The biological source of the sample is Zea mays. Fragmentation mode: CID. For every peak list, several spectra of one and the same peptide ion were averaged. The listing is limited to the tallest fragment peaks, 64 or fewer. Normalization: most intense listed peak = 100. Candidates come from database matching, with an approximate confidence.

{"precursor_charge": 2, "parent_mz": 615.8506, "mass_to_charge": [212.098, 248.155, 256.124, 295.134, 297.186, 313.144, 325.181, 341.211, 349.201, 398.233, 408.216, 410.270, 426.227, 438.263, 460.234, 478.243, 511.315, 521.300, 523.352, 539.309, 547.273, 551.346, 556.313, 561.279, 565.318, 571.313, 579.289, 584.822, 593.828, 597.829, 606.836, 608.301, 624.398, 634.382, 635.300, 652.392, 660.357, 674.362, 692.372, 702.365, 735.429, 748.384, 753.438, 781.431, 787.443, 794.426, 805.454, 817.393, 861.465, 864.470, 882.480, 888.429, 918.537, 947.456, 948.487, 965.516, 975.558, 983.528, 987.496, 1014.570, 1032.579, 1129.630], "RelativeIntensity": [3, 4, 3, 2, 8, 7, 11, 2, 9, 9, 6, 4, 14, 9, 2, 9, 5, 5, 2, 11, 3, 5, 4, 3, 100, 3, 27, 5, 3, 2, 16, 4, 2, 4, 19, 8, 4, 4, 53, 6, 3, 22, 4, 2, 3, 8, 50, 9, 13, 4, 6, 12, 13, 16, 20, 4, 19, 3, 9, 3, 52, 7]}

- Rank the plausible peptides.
  TPGGLILTETTK
Reliability: 0.99

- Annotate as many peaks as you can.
  PGG internal at 212.098, y2 at 248.155, b3 at 256.124, b4-18 at 295.134, b4 at 313.144, PGGL internal at 325.181, GGLI internal at 341.211, y3 at 349.201, a5 at 398.233, b5-18 at 408.216, b5 at 426.227, PGGLI internal at 438.263, y4-18 at 460.234, y4 at 478.243, a6 at 511.315, b6-18 at 521.300, b6 at 539.309, PGGLIL internal at 551.346, y11-18(2+) at 556.313, y5-18 at 561.279, y11(2+) at 565.318, y5 at 579.289, parent-18(2+) at 606.836, a7 at 624.398, b7-18 at 634.382, b7 at 652.392, y6-18 at 674.362, y6 at 692.372, b8-18 at 735.429, b8 at 753.438, y7-18 at 787.443, y7 at 805.454, b9-18 at 864.470, b9 at 882.480, y8 at 918.537, b10-18 at 965.516, y9 at 975.558, b10 at 983.528, y10-18 at 1014.570, y10 at 1032.579, y11 at 1129.630

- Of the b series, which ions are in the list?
  b3, b4, b5, b6, b7, b8, b9 and b10.